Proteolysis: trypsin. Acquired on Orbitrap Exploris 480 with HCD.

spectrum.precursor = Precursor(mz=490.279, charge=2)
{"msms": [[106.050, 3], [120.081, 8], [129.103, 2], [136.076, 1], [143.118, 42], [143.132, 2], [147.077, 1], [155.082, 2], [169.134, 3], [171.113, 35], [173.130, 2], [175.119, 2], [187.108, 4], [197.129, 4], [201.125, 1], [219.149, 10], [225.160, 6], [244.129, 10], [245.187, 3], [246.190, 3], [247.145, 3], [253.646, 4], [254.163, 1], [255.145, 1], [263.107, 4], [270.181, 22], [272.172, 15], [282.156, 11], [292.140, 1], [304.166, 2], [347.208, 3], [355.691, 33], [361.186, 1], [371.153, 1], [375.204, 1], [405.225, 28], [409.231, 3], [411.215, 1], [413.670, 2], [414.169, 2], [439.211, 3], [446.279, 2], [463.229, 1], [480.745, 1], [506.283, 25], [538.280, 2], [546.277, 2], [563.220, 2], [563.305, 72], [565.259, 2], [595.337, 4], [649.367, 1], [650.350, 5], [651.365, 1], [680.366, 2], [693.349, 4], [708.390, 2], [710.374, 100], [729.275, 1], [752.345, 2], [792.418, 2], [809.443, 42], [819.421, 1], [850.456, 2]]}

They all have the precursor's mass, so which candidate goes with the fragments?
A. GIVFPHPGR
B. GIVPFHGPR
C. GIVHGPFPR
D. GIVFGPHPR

Candidate D: GIVFGPHPR. In terms of matched b and y ions, the counts are 10 for A, 10 for B, 9 for C and 14 for D.

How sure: firm, 99%
Interpreted peaks: 120.081 (immonium F), 143.118 (a2), 155.082 (internal-GP), 171.113 (b2), 175.119 (y1), 219.149 (internal-VF-28), 247.145 (internal-VF), 253.646 (y4^2+), 254.163 (y2-18), 255.145 (y2-17), 270.181 (b3), 272.172 (y2), 282.156 (y5^2+), 292.140 (internal-GPH), 304.166 (internal-VFG), 355.691 (y6^2+), 405.225 (y7^2+), 409.231 (y3), 439.211 (internal-FGPH), 506.283 (y4), 546.277 (y5-17), 563.305 (y5), 693.349 (y6-17), 708.390 (b7), 710.374 (y6), 792.418 (y7-17), 809.443 (y7)